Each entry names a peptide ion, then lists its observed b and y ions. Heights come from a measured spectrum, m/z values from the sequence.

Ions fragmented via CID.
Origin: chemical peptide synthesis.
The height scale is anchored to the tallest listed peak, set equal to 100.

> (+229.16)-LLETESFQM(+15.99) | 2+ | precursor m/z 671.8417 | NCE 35
294.1118 36 y2
343.2543 36 b1
441.1802 18 y3
528.2123 27 y4
585.3809 27 b3
657.2549 18 y5
686.4286 9 b4
758.3026 9 y6
815.4712 55 b5
902.5032 45 b6
1000.4292 36 y8
1049.5717 100 b7
1177.6302 100 b8

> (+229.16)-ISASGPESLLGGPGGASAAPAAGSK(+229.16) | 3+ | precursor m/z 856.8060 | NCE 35
343.2543 12 b1
376.2757 17 y1
380.2318 14 y6^2
415.7503 6 y7^2
430.2863 3 b2
451.2689 1 y8^2
463.3078 6 y2
494.7849 3 y9^2
501.3234 4 b3
520.3292 14 y3
530.3034 3 y10^2
558.8141 4 y11^2
587.3249 4 y12^2
588.3555 4 b4
591.3663 9 y4
635.8513 16 y13^2
645.3769 6 b5
662.4034 7 y5
664.3620 10 y14^2
692.8727 7 y15^2
742.4297 4 b6
749.4148 9 y16^2
759.4562 100 y6
805.9568 9 y17^2
830.4933 64 y7
901.5305 20 y8
913.9941 3 y19^2
958.5043 3 b8
962.5205 6 y20^2
988.5625 22 y9
991.0312 4 y21^2
1034.5472 1 y22^2
1059.5996 9 y10
1070.0658 3 y23^2
1071.5884 9 b9
1113.5818 7 y24^2
1116.6211 4 y11
1173.6425 3 y12
1184.6724 20 b10
1241.6938 14 b11
1270.6953 3 y13
1298.7153 19 b12
1384.7382 1 y15
1809.9545 7 b19

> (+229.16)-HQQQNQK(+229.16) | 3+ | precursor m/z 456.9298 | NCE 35
248.1475 7 b2^2
309.6923 7 y3^2
312.1768 26 b3^2
367.2291 36 b1
373.7216 12 y4^2
376.2757 100 y1
433.2275 43 b5^2
437.7508 5 y5^2
495.2877 14 b2
497.2568 36 b6^2
501.7801 9 y6^2
504.3343 23 y2
618.3773 32 y3
623.3463 15 b3
746.4358 8 y4
751.4048 5 b4
865.4478 2 b5

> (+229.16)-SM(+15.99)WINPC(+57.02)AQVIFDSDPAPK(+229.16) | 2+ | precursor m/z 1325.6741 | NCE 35
376.2757 2 y1
473.3285 45 y2
544.3656 2 y3
641.4184 100 y4
650.3170 3 b3
756.4453 3 y5
763.4010 10 b4
843.4774 19 y6
877.4440 18 b5
958.5043 6 y7
974.4967 1 b6
1105.5728 13 y8
1134.5273 4 b7
1167.5767 1 y18^2
1205.5645 4 b8
1218.6567 14 y9
1333.6230 4 b9
1432.6914 10 b10
1445.7838 3 y11
1516.8209 3 y12
1545.7755 10 b11
1676.8516 1 y13
1692.8440 4 b12
1773.9043 22 y14
1807.8708 16 b13
1887.9473 10 y15
1894.9030 2 b14

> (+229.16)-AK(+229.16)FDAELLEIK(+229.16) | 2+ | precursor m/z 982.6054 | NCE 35
301.2073 2 b1
376.2757 29 y1
489.3598 33 y2
496.3025 2 b5^2
560.8238 3 b6^2
580.3422 2 y8^2
617.3658 8 b7^2
618.4024 11 y3
653.8764 3 y9^2
658.4652 12 b2
731.4865 16 y4
738.4291 21 b9^2
794.9712 6 b10^2
805.5336 6 b3
832.5054 4 y10^2
844.5705 14 y5
920.5605 100 b4
991.5977 3 b5
1044.6503 68 y7
1120.6403 22 b6
1159.6771 3 y8
1233.7244 10 b7
1306.7456 8 y9
1346.8083 21 b8
1475.8510 35 b9
1588.9351 22 b10
1664.0035 2 y10

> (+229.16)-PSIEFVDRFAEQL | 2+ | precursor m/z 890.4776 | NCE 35
389.2031 2 y3
414.2550 13 b2
460.2402 4 y4
489.2562 4 y8^2
527.3391 15 b3
587.3269 19 b8^2
607.3086 4 y5
627.3117 6 y10^2
656.3817 42 b4
660.8611 30 b9^2
683.8537 11 y11^2
696.3797 32 b10^2
727.3698 8 y12^2
760.9009 83 b11^2
763.4097 100 y6
803.4501 36 b5
824.9302 83 b12^2
878.4366 23 y7
902.5185 21 b6
977.5051 9 y8
1017.5454 79 b7
1124.5735 36 y9
1173.6465 4 b8
1253.6161 25 y10
1320.7150 4 b9
1366.7002 11 y11
1391.7521 6 b10
1453.7322 8 y12
1520.7947 4 b11

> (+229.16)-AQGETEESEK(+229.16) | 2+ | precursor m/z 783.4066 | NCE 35
301.2073 38 b1
376.2757 94 y1
425.7214 8 y5^2
429.2659 59 b2
486.2874 28 b3
505.3183 22 y2
540.7665 4 y7^2
592.3503 98 y3
615.3300 97 b4
633.3066 5 y9^2
716.3776 36 b5
721.3929 96 y4
845.4202 61 b6
850.4355 39 y5
951.4832 100 y6
974.4628 87 b7
1061.4949 38 b8
1080.5258 15 y7
1137.5472 72 y8
1190.5375 79 b9
1265.6058 35 y9